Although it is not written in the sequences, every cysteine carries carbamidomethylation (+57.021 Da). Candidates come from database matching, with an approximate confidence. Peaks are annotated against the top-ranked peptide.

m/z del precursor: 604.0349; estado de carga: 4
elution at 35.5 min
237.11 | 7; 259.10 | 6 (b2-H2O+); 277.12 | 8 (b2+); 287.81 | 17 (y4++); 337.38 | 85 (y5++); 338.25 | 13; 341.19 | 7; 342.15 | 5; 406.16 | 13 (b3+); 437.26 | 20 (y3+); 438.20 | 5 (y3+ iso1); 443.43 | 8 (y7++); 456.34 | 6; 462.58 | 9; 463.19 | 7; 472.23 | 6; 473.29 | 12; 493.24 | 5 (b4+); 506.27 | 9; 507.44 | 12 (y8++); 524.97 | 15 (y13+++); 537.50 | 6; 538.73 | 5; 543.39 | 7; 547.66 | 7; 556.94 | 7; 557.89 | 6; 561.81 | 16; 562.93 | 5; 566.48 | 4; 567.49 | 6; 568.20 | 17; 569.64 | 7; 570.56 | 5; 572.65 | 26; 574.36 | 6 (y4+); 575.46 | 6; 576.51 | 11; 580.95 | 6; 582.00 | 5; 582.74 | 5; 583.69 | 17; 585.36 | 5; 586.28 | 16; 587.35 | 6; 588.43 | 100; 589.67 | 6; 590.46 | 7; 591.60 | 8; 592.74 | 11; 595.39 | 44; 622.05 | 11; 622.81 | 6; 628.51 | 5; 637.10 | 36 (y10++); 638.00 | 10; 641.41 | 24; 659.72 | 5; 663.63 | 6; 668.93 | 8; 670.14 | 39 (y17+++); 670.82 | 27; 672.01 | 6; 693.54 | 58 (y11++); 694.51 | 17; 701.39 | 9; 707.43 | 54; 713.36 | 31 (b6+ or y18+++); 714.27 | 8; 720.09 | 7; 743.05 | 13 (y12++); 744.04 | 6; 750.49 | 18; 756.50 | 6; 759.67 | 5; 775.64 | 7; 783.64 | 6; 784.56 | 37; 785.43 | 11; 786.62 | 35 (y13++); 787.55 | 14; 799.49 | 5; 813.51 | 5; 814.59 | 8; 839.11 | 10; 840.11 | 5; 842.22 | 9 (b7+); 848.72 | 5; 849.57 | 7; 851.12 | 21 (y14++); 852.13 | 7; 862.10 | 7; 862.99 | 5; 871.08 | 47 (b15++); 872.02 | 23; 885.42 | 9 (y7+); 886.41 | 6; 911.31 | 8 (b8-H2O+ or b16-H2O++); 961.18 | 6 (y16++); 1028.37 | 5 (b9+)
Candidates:
1. M[Oxidation]EESGYESVLCVKPDVHVYR (high, 99%)
Elemental formula: C104H161N27O35S2
Mass error: +0.6 ppm
Matched intensity: 37%
Bonds covered: 13 of 19
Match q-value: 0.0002
Order not shown by the fragments: M1-E2, G5-Y6, C11-V12, P14-D15, V18-R20

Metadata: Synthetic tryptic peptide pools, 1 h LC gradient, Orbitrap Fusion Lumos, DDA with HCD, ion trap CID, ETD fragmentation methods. Sample details: run type: standard; material: synthetic tryptic peptide pool. Dissociation method: CID. Fragment tolerance: 0.5 m/z. Origin: chemical peptide synthesis.